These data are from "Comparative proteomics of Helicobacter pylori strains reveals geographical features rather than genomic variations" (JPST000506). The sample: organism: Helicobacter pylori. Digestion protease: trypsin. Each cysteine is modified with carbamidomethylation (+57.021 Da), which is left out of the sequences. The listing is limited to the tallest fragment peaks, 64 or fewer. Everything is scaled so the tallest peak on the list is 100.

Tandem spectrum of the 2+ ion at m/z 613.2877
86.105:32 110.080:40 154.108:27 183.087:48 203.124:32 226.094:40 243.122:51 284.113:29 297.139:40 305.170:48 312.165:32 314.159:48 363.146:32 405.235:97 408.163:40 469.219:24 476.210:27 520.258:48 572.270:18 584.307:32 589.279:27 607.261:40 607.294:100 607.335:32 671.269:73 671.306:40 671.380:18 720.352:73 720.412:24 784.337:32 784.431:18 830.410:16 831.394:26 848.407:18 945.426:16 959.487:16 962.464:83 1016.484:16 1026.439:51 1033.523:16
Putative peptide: QANQISDM[Oxidation]FR
Reliability: fairly high, 90%
Mods: oxidation on M8
Chemical formula: C50H80N16O18S
Monoisotopic mass: 1224.5557 Da
Error: +4.2 ppm
Matched intensity: 24%
Cleavages seen: 4 of 9
Precursor neutral mass: 1224.561 Da
Identified fragments: 469.219 is y3 +M[Oxidation]FR; 671.269 is y5 +SD; 784.337 is y6 +I; 1026.439 is y8 +NQ; 305.170 is y2-NH3; 520.258 is y4-CH4SO; 962.464 is y8-CH4SO